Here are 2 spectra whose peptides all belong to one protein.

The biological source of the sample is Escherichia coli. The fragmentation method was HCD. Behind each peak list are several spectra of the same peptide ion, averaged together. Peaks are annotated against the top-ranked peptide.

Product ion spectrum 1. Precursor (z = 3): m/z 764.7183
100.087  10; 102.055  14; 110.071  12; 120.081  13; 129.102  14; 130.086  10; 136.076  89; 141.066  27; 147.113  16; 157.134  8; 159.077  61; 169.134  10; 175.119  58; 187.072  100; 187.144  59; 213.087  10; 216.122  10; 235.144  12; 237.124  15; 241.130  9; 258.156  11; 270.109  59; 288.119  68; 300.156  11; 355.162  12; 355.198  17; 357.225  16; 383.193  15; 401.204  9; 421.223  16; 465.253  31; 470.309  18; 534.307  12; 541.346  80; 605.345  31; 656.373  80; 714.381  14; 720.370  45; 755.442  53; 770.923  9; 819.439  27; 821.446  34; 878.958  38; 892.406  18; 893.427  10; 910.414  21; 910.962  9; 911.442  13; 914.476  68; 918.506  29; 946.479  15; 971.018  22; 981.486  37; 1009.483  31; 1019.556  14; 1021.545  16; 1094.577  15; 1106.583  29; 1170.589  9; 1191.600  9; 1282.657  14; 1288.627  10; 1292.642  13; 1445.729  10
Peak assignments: y1 +R 175.119, y3 +VM(ox) 421.223, y4 +I 534.307, y5 +A 605.345, y6 +D 720.370, y7 +V 819.439, y10 +STY 1170.589, y16(2+) 910.962, y17(2+) +A 946.479, b2 +GE 187.072, b3 +T 288.119, b4 +L 401.204, b9 910.414, b10 +V 1009.483, y2-CH4SO 258.156, y3-CH4SO 357.225, y4-CH4SO 470.309, y5-CH4SO 541.346, y6-CH4SO 656.373, y7-CH4SO 755.442, y8-CH4SO 918.506, y9-CH4SO 1019.556, y10-CH4SO 1106.583, y16-CH4SO(2+) 878.958, y17-CH4SO(2+) 914.476, b3-H2O 270.109, b4-H2O 383.193, b9-H2O 892.406, b13-H2O 1292.642, a2 159.077, a10 981.486, internal-DAI 300.156, immonium E 102.055, immonium Y 136.076
Shortlist:
1. GETLADTISVISTYVDAIVM(ox)R with a sodium ion in place of a proton (+21.982 Da) (unlocalised): confident

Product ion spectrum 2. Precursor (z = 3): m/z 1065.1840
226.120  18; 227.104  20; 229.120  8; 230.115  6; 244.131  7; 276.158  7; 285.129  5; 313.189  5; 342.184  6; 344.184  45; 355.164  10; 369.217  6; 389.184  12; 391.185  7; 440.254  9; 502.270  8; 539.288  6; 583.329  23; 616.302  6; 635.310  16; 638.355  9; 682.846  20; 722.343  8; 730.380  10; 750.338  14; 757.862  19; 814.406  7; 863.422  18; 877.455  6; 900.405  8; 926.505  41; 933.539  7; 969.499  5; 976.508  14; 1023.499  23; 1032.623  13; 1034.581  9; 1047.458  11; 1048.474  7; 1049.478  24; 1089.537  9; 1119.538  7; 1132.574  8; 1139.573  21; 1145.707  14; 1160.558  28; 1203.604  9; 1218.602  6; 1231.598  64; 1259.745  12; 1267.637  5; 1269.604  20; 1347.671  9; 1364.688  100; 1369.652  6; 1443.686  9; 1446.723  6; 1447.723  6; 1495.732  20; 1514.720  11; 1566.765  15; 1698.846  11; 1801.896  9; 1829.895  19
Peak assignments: y2 +EK 276.158, y3 +D 391.185, y5 +ML 635.310, y6 +D 750.338, y7 +L 863.422, y8 +I 976.508, y9 +Y 1139.573, y10 +Q 1267.637, y11 +P 1364.688, y11(2+) 682.846, y12 +M 1495.732, y13 +A 1566.765, b7 900.405, b9 +FI 1160.558, b10 +A 1231.598, b10(2+) 616.302, b12 +PD 1443.686, b12(2+) 722.343, b13 +A 1514.720, b13(2+) 757.862, b14(2+) +L 814.406, b15 +A 1698.846, b16 +M 1829.895, y11-NH3 1347.671, a9 1132.574, a10 1203.604, a16 1801.896, internal-PQ 226.120, internal-LD 229.120, internal-APDA 355.164, internal-PQY 389.184, internal-PQYI 502.270, internal-PQYILD 730.380
Shortlist:
1. FDGNRFYFIAPDALAMPQYILDMLDEK: confident

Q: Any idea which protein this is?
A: Aspartate carbamoyltransferase catalytic subunit (pyrB, P0A786).

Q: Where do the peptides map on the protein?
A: GETLADTISVISTYVDAIVMR (86-106), FDGNRFYFIAPDALAMPQYILDMLDEK (180-206).

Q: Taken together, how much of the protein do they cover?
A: Of 311 residues, they cover 48 (15%).